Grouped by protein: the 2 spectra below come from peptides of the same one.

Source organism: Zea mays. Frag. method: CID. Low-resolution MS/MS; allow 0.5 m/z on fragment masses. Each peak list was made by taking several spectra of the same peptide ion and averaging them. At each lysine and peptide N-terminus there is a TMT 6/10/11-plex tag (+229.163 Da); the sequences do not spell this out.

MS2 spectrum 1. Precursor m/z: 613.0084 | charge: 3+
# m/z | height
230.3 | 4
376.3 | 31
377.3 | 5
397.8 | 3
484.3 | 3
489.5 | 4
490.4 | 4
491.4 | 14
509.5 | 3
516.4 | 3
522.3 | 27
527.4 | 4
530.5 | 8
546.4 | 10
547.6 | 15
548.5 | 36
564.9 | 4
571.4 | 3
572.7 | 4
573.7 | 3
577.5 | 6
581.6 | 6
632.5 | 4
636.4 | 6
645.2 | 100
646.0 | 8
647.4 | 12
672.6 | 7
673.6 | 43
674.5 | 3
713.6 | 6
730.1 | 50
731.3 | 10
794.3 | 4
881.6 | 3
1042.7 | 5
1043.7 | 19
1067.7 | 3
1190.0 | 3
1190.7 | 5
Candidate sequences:
- ALLGESNEFVGDK, 99%
Identified fragments: {"y1": 376.3, "y1 13C": 377.3, "y5²⁺": 397.8, "y2": 491.4, "b3-H2O": 509.5, "b8²⁺": 522.3, "b3": 527.4, "y3-H2O": 530.5, "y3": 548.5, "b10-H2O²⁺": 636.4, "b10²⁺": 645.2, "y4": 647.4, "b11²⁺": 673.6, "b5": 713.6, "b8": 1043.7, "b9": 1190.7}

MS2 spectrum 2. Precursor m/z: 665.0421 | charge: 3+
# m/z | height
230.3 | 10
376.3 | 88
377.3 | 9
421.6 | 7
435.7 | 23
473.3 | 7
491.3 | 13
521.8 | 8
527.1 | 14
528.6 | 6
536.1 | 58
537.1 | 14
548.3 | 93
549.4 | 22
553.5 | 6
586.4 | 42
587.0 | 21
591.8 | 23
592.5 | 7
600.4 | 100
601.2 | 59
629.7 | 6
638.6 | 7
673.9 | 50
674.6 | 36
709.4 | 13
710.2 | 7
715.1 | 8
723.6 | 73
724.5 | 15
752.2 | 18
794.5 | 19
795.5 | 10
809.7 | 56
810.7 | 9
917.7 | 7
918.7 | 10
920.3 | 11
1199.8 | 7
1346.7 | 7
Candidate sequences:
- RALLGESNEFVGDK, 99%
Identified fragments: {"y1": 376.3, "y1 13C": 377.3, "b6²⁺": 435.7, "y2-H2O": 473.3, "y2": 491.3, "b8-H2O²⁺": 527.1, "b8²⁺": 536.1, "y3": 548.3, "y3 13C": 549.4, "b3-NH3": 553.5, "b9-H2O²⁺ or b9-NH3²⁺": 591.8, "b9²⁺": 600.4, "b10²⁺": 673.9, "b11²⁺": 723.6, "b12²⁺": 752.2, "y5": 794.5, "y5 13C": 795.5, "b13²⁺": 809.7, "b9": 1199.8, "b10": 1346.7}

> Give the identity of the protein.
Triosephosphate isomerase, cytosolic (P12863).

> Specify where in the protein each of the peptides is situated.
RALLGESNEFVGDK (100-113), ALLGESNEFVGDK (101-113).

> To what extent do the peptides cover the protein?
Covered: 14 of 253 residues = 6%.